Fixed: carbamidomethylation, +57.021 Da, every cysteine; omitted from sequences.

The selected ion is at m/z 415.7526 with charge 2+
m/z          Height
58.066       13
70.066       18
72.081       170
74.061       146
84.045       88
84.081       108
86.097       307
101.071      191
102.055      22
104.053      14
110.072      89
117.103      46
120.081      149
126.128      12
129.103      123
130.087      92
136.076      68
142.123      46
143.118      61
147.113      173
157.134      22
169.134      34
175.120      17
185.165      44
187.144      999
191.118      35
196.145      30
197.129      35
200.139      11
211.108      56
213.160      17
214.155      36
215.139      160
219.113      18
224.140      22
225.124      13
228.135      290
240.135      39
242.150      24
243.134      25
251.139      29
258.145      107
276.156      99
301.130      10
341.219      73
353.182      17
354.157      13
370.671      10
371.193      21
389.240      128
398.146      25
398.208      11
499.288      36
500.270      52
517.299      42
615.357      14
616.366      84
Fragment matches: [(147.11, "y(1)"), (276.16, "y(2)"), (389.24, "y(3)"), (517.30, "y(4)"), (616.37, "y(5)"), (215.14, "b(2)"), (129.10, "y(1)-H2O"), (130.09, "y(1)-NH3"), (258.15, "y(2)-H2O"), (499.29, "y(4)-H2O"), (500.27, "y(4)-NH3"), (197.13, "b(2)-H2O"), (74.06, "a(1)"), (187.14, "a(2)"), (185.17, "int LV-CO"), (200.14, "int VQ-CO"), (213.16, "int LV"), (214.16, "int QI-CO"), (225.12, "int IE-H2O"), (228.14, "int VQ"), (242.15, "int QI"), (243.13, "int IE"), (341.22, "int LVQ"), (353.18, "int QIE-H2O"), (371.19, "int QIE"), (72.08, "immonium V"), (84.05, "immonium E-H2O"), (84.08, "immonium K-NH3"), (86.10, "immonium L/I"), (101.07, "immonium Q"), (102.06, "immonium E")]
Candidates, best first:
- TLVQIEK, probability 99%
Calculated mass: 829.4909 Da
Precursor error: -0.3 ppm
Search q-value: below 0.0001
Observed mass: 829.491 Da
Order not shown by the fragments: T1-L2

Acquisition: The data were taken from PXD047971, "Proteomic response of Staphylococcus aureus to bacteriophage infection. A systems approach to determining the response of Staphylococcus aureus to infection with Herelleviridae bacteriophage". The biological material was derived from Staphylococcus aureus. Conditions of this sample: strain: SA191REV (sequence type 239); material: cells; medium: LB. Digestion of the proteins employed trypsin. Note that the instrument was Q Exactive HF.